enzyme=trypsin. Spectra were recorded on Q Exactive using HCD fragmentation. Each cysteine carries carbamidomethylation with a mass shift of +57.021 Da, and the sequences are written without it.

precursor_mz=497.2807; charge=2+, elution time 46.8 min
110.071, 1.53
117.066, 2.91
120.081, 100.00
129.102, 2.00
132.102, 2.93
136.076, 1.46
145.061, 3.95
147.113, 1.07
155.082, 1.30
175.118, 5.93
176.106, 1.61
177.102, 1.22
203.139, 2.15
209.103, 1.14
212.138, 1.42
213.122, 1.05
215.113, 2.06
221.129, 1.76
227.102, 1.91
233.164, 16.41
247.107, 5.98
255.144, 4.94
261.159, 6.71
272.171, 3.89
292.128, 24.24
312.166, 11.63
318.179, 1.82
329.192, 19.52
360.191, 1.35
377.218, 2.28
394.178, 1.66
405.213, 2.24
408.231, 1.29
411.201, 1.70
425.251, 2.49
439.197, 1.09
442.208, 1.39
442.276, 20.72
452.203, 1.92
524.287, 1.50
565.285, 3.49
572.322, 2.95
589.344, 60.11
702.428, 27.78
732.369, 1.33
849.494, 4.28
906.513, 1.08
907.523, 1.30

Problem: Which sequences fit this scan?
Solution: SGFIFIGPR
Confidence in the match: 99%

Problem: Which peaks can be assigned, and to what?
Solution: y1+ (175.118), y2+ (272.171), y3+ (329.192), y4+ (442.276), y5+ (589.344), y6+ (702.428), y7+ (849.494), y7++ (425.251), y8+ (906.513), b2+ (145.061), b3+ (292.128), b4+ (405.213), y2-NH3+ (255.144), y3-NH3+ (312.166), y5-NH3+ (572.322), a2+ (117.066), a4+ (377.218), int(GP) (155.082), int(FI-CO) (233.164), int(FI) (261.159), int(GFI) (318.179), F immonium (120.081)

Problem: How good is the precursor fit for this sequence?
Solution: That is an error of +2.5 ppm, since the calculated m/z is 497.2795.

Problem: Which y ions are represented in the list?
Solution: y1, y2, y3, y4, y5, y6, y7 and y8.